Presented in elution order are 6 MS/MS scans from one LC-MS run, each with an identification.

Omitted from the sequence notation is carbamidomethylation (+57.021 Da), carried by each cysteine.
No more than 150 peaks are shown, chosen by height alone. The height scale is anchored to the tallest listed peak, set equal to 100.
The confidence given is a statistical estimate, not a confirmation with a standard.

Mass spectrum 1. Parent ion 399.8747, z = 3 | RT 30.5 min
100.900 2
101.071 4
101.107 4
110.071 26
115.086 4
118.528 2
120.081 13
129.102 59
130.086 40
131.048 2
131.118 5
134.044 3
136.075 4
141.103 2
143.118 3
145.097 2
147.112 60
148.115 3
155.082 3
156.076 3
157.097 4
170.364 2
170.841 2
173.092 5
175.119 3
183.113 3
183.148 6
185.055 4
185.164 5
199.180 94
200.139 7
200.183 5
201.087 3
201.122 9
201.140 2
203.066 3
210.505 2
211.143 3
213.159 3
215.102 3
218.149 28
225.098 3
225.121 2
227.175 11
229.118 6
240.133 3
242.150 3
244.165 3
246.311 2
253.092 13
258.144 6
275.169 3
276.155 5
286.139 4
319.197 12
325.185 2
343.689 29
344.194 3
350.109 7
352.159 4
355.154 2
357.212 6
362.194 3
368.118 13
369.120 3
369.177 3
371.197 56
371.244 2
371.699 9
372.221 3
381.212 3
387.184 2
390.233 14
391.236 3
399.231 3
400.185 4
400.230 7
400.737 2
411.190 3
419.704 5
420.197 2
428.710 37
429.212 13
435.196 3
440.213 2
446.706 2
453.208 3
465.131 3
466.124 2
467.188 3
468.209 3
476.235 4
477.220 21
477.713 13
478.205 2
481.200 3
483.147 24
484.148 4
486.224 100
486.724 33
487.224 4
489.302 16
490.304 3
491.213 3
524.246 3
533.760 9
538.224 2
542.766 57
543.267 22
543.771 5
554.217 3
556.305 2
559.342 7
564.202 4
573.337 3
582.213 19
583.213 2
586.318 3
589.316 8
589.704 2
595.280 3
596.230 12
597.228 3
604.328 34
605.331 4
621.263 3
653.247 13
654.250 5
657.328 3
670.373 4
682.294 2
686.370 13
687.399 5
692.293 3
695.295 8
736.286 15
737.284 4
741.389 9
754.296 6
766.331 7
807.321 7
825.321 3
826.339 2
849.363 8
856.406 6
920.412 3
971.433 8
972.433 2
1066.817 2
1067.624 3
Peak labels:
  101.107 imm. K
  110.071 imm. H
  129.102 y1-18
  130.086 y1-17
  145.097 internal-AT-28
  147.112 y1
  148.115 y1 13C
  155.082 internal-AT-18
  173.092 internal-AT
  199.180 a2
  200.139 y2-18
  200.183 a2 13C
  201.122 y2-17
  215.102 internal-DV
  218.149 y2
  225.098 internal-DH-28
  227.175 b2
  229.118 internal-ID
  253.092 internal-DH
  286.139 internal-DVA
  319.197 y3
  352.159 internal-HDV
  362.194 y7-18^2+
  368.118 internal-DDH
  369.120 internal-DDH 13C
  371.197 y7^2+
  371.699 y7^2+ 13C
  372.221 y4-18
  387.184 internal-DVAT
  390.233 y4
  391.236 y4 13C
  419.704 y8-18^2+
  420.197 y8-17^2+
  428.710 y8^2+
  429.212 y8^2+ 13C
  440.213 b8^2+
  467.188 internal-DHDV
  477.220 y9-18^2+
  477.713 y9-17^2+
  481.200 internal-IDDH
  483.147 internal-DDHD
  484.148 internal-DDHD 13C
  486.224 y9^2+
  486.724 y9^2+ 13C
  487.224 y9^2+ 13C2
  489.302 y5
  490.304 y5 13C
  533.760 y10-18^2+
  542.766 y10^2+
  543.267 y10^2+ 13C
  543.771 y10^2+ 13C2
  586.318 y6-18
  604.328 y6
  605.331 y6 13C
  741.389 y7
  856.406 y8
  971.433 y9
  972.433 y9 13C
Matches:
#1 LIDDHDVATAK | 0.99
PTMs: none
Chemical formula: C51H84N14O19
Mass error: -1.2 ppm

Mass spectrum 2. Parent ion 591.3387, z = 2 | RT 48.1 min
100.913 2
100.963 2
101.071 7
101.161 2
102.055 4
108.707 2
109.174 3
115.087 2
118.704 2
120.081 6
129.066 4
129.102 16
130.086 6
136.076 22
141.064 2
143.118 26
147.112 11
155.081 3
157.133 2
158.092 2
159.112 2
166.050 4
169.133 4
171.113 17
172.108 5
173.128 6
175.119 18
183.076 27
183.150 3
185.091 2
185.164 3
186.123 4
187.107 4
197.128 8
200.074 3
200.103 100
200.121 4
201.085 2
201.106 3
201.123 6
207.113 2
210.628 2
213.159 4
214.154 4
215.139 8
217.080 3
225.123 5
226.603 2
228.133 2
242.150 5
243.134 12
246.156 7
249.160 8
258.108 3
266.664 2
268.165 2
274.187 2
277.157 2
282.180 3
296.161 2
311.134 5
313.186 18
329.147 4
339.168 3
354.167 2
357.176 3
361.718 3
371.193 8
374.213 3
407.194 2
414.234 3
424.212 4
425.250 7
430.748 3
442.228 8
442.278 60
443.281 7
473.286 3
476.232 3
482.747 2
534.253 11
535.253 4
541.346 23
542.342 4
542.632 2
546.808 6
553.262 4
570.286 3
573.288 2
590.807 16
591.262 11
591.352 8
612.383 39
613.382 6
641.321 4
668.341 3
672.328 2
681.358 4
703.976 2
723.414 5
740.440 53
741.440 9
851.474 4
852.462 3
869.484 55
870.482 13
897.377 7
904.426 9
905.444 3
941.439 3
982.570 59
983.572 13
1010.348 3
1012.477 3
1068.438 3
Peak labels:
  101.071 imm. Q
  102.055 imm. E
  158.092 y1-17
  169.133 internal-VP-28
  172.108 a2
  175.119 y1
  183.076 b2-17
  197.128 internal-VP
  200.103 b2
  201.106 b2 13C
  215.139 internal-LE-28
  225.123 internal-LE-18
  243.134 internal-LE
  246.156 y2
  258.108 internal-EQ
  268.165 internal-AVP
  296.161 b3-17
  311.134 internal-EQA-18
  313.186 b3
  329.147 internal-EQA
  371.193 internal-QLE
  414.234 a4
  425.250 y4-17
  442.228 b4
  442.278 y4
  443.281 y4 13C
  541.346 y5
  546.808 y10-18^2+
  553.262 b5-17
  570.286 b5
  612.383 y6
  613.382 y6 13C
  641.321 b6
  723.414 y7-17
  740.440 y7
  741.440 y7 13C
  851.474 y8-18
  852.462 y8-17
  869.484 y8
  870.482 y8 13C
  982.570 y9
  983.572 y9 13C
Matches:
#1 AQLEQAVPVAR | 0.90
PTMs: none
Chemical formula: C51H88N16O16
Mass error: +5.4 ppm
Probably mixed in: VAADSAM(+15.99)FLNK (2+), giving y1 147.112, b2 171.113, b3 242.150, b4 357.176, y5 668.341, y8 941.439, y9 1012.477

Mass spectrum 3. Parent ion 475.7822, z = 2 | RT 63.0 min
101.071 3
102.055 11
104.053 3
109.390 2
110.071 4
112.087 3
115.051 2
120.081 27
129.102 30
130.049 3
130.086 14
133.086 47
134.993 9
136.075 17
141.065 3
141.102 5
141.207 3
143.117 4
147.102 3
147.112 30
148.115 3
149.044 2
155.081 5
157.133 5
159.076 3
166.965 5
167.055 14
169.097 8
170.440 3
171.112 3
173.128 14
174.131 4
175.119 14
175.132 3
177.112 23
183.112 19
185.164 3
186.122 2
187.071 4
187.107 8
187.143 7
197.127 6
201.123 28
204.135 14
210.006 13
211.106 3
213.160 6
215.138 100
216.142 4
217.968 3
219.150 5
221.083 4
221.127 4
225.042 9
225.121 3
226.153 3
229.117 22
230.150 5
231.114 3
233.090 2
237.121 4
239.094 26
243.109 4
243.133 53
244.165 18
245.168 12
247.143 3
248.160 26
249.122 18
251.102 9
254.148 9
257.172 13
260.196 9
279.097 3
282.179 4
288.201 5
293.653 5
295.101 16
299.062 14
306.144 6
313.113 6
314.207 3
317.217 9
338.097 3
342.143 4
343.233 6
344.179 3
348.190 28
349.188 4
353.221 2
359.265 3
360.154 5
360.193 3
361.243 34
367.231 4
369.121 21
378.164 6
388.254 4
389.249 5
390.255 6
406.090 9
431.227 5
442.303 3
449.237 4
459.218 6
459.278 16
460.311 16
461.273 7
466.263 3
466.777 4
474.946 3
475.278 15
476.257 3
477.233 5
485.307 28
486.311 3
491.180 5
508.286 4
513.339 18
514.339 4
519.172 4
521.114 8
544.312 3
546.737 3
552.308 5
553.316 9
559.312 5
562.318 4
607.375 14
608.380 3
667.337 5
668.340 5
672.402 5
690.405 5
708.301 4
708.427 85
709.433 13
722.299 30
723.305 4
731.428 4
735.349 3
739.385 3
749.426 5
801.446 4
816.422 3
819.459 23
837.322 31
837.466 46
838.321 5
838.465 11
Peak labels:
  102.055 imm. E
  120.081 imm. F
  129.102 y1-18
  130.086 y1-17
  147.112 y1
  148.115 y1 13C
  215.138 a2
  216.142 a2 13C
  225.121 b2-18
  230.150 y2-18
  243.133 b2
  248.160 y2
  314.207 internal-VLT
  343.233 y3-18
  344.179 b3
  348.190 internal-TFV
  360.154 internal-ETF-18
  361.243 y3
  378.164 internal-ETF
  442.303 y4-18
  460.311 y4
  461.273 internal-TFVL
  466.777 parent-18^2+
  477.233 internal-ETFV
  607.375 y5
  608.380 y5 13C
  708.427 y6
  709.433 y6 13C
  819.459 y7-18
  837.466 y7
  838.465 y7 13C
Matches:
#1 IETFVLTK | 0.99
PTMs: none
Chemical formula: C45H75N9O13
Mass error: +1.5 ppm

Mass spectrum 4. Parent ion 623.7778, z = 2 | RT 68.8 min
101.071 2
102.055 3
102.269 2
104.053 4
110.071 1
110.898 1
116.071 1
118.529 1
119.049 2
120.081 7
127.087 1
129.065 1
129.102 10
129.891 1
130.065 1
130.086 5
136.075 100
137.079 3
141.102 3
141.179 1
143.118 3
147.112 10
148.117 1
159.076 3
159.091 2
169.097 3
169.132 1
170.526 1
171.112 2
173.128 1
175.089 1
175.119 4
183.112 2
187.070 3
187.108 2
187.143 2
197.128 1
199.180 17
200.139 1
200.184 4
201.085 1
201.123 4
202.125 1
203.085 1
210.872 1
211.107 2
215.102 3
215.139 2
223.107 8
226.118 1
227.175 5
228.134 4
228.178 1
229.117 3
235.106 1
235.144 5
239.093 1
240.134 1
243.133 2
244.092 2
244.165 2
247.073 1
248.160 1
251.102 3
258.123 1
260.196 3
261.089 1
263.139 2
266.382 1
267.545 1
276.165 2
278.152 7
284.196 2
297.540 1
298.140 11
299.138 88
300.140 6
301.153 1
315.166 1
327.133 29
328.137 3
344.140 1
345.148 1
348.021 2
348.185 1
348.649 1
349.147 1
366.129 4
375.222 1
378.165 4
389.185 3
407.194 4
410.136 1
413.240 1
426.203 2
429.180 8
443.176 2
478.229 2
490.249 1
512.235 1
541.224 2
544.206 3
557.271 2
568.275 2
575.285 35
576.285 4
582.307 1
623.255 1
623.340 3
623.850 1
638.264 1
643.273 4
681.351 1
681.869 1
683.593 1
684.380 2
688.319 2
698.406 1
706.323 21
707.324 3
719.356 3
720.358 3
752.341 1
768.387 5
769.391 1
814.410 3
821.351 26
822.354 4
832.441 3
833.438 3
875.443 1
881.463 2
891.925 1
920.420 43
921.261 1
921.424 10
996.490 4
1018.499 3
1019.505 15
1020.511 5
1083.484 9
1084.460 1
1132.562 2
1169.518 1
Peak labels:
  102.055 imm. E
  104.053 imm. M
  129.102 y1-18
  130.086 y1-17
  136.075 imm. Y
  137.079 imm. Y 13C
  141.102 internal-PA-28
  147.112 y1
  148.117 y1 13C
  169.097 internal-PA
  187.108 internal-VD-28
  201.085 internal-AE
  215.102 internal-VD
  235.144 internal-YV-28
  247.073 internal-DM
  261.089 internal-EM
  263.139 internal-YV
  278.152 y2
  298.140 internal-PAE
  299.138 a2
  300.140 a2 13C
  327.133 b2
  328.137 b2 13C
  345.148 y6-17^2+
  378.165 internal-YVD
  389.185 y3-18
  407.194 y3
  426.203 b3
  429.180 internal-MPAE
  478.229 y4
  541.224 b4
  557.271 y5-18
  575.285 y5
  576.285 y5 13C
  688.319 y6-18
  706.323 y6
  707.324 y6 13C
  821.351 y7
  822.354 y7 13C
  920.420 y8
  921.424 y8 13C
  1083.484 y9
Matches:
#1 YYVDMPAEMK | 0.99
PTMs: none
Chemical formula: C56H83N11O17S2
Mass error: +0.1 ppm

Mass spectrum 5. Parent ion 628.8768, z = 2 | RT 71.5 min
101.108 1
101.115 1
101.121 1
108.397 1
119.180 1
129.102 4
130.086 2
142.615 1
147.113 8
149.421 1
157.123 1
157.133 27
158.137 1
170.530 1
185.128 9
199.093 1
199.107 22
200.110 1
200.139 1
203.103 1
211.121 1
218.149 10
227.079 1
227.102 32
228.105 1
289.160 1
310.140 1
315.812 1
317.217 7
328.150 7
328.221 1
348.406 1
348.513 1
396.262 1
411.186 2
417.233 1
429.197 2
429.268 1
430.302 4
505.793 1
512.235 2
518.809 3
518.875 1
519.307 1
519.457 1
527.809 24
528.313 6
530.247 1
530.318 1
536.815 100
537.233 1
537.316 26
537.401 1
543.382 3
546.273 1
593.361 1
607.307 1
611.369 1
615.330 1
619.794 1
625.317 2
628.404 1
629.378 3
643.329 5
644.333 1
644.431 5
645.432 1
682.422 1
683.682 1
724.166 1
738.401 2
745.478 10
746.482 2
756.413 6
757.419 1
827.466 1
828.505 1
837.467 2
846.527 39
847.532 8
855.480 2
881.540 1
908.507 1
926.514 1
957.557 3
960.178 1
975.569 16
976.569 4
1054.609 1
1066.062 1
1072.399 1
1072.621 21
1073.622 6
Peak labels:
  101.108 imm. K
  129.102 y1-18
  130.086 y1-17
  147.113 y1
  157.133 a2
  158.137 a2 13C
  185.128 b2
  199.107 internal-PE-28
  200.110 internal-PE-28 13C
  200.139 y2-18
  203.103 internal-TT
  218.149 y2
  227.102 internal-PE
  228.105 internal-PE 13C
  310.140 internal-PET-18
  317.217 y3
  328.150 internal-PET
  328.221 internal-TLI
  417.233 internal-TTTL
  429.197 internal-PETT
  429.268 internal-TTLI
  430.302 y4
  527.809 y10-18^2+
  528.313 y10-18^2+ 13C
  530.247 internal-PETTT
  536.815 y10^2+
  537.316 y10^2+ 13C
  543.382 y5
  593.361 y11^2+
  643.329 internal-PETTTL
  644.333 internal-PETTTL 13C
  644.431 y6
  645.432 y6 13C
  745.478 y7
  746.482 y7 13C
  846.527 y8
  847.532 y8 13C
  957.557 y9-18
  975.569 y9
  976.569 y9 13C
  1054.609 y10-18
  1072.621 y10
  1073.622 y10 13C
Matches:
#1 ALPETTTLIVAK | 0.99
PTMs: none
Chemical formula: C57H101N13O18
Mass error: +0.2 ppm

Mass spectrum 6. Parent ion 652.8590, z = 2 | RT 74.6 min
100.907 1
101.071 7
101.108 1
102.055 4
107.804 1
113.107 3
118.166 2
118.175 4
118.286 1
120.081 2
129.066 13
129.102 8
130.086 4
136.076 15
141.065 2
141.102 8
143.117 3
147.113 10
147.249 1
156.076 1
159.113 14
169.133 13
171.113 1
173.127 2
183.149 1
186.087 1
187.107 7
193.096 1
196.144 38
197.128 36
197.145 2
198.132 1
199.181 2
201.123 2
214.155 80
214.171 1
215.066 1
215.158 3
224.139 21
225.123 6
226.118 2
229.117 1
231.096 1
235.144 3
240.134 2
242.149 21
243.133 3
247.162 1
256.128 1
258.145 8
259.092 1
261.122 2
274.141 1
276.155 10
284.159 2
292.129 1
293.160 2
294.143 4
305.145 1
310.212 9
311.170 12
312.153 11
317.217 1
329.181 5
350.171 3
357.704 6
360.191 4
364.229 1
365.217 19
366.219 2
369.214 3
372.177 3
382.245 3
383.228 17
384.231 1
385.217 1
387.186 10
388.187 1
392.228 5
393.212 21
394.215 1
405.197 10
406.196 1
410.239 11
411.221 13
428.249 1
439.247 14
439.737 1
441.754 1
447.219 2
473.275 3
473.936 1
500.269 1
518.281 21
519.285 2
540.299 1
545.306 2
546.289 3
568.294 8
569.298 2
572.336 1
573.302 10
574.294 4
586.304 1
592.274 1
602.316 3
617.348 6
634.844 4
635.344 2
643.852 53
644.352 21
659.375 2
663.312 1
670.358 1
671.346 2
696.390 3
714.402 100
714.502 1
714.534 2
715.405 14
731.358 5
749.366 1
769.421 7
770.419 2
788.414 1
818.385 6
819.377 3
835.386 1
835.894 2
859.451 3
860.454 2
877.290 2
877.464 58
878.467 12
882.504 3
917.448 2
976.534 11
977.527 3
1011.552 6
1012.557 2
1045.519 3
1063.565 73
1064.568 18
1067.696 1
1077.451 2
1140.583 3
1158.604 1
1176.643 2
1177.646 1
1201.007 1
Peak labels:
  101.071 a1
  101.108 imm. K
  102.055 imm. E
  129.102 y1-18
  130.086 y1-17
  136.076 imm. Y
  147.113 y1
  159.113 internal-SV-28
  169.133 internal-PV-28
  173.127 internal-IS-28
  187.107 internal-SV
  197.128 internal-PV
  198.132 internal-PV 13C
  201.123 internal-IS
  214.155 a2
  215.158 a2 13C
  224.139 b2-18
  225.123 b2-17
  231.096 internal-EE-28
  242.149 b2
  243.133 internal-LE
  258.145 y2-18
  259.092 internal-EE
  261.122 internal-YP
  276.155 y2
  310.212 internal-PVL
  311.170 b3-18
  312.153 b3-17
  329.181 b3
  350.171 internal-SVY
  357.704 y6^2+
  360.191 internal-VYP
  372.177 internal-LEE
  387.186 y3-18
  388.187 y3-18 13C
  405.197 y3
  406.196 y3 13C
  410.239 b4-18
  411.221 b4-17
  428.249 b4
  473.275 internal-YPVL
  500.269 y4-18
  518.281 y4
  519.285 y4 13C
  568.294 internal-PVLEE
  569.298 internal-PVLEE 13C
  573.302 b5-18
  617.348 y5
  643.852 parent-18^2+
  644.352 parent-18^2+ 13C
  670.358 b6-18
  696.390 y6-18
  714.402 y6
  715.405 y6 13C
  769.421 b7-18
  770.419 b7-18 13C
  859.451 y7-18
  860.454 y7-18 13C
  877.464 y7
  878.467 y7 13C
  882.504 b8-18
  976.534 y8
  1011.552 b9-18
  1012.557 b9-18 13C
  1063.565 y9
  1064.568 y9 13C
  1140.583 b10-18
  1158.604 b10
  1176.643 y10
  1177.646 y10 13C
Matches:
#1 QISVYPVLEEK | 0.99
PTMs: none
Chemical formula: C60H97N13O19
Mass error: +0.8 ppm

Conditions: Material from Marchantia polymorpha was analysed. Thalli with rhizoids ground, urea/DTT extraction, chloroform-methanol precipitation, trypsin digest; pooled library SCX StageTip fractionation; EASY-nLC 1200 C18 nanoLC, Q Exactive Plus, data-dependent Top15 HCD. Recorded for this sample: run type: fraction series; material: thallus with rhizoids; pooled conditions: Tak-1, Tak-2, Mpfer-1, Mpmri-1; extract: strong cation exchange fractionation; fraction: SCX fraction 5. Protease: trypsin. Mass spectrometer: Q Exactive Plus. Fragmentation method: HCD.